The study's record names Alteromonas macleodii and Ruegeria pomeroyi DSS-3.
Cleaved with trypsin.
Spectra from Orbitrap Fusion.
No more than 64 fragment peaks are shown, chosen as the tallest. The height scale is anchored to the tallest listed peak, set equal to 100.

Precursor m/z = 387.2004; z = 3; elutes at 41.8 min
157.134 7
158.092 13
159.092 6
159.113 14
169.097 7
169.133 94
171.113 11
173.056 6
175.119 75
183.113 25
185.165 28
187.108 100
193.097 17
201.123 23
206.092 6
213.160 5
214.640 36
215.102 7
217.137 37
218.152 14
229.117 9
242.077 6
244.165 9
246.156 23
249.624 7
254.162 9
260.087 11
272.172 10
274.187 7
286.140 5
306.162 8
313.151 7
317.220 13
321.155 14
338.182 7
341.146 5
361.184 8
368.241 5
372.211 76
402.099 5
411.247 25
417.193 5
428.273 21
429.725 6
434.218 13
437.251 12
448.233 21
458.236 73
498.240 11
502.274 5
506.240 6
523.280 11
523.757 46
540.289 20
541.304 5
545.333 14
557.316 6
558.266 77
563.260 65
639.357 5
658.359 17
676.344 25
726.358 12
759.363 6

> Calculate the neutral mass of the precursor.
1158.579 Da, i.e. (m/z − 1.00728) × 3.

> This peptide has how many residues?
It has 10 residues.

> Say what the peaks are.
y1 +R 175.12 | y3 +PR 428.27 | y3^2 214.64 | y4 +E 557.32 | y6^2 +SV 372.21 | y7^2 +D 429.73 | y8^2 +G 458.24 | y9^2 +M 523.76 | y1-NH3 158.09 | y3-NH3 411.25 | y4-NH3 540.29 | y5-NH3 639.36 | a2 217.14 | GDS-H2O internal 242.08 | GDS internal 260.09

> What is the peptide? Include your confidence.
LMGDSVEPRR
Est. probability: 0.99

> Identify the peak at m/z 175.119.
The peak at m/z 175.119 is y1: the last residue (R), charge 1+.